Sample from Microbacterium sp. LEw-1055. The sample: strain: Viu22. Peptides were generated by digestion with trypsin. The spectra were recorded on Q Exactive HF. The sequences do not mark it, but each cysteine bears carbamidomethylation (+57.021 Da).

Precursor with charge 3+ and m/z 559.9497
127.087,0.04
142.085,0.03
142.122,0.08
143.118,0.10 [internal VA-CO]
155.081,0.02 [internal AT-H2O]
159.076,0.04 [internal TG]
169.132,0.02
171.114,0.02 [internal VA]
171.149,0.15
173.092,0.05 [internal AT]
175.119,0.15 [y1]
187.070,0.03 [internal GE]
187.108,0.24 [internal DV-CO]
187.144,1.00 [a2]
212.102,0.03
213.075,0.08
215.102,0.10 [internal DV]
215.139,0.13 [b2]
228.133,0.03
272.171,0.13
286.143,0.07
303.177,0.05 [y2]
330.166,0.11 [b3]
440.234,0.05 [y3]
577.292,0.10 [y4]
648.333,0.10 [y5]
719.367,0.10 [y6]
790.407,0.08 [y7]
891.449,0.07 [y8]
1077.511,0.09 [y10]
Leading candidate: TIDVATGETAAAHHQR (0.99)
Molecular formula: C69H112N24O25 | Error: +2.5 ppm | Explained intensity: 80% | Bonds covered: 11 of 15 | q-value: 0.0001 | Precursor neutral mass: 1676.827 Da | Residues the ladder does not order: T1-I2, V4-T6, G7-E8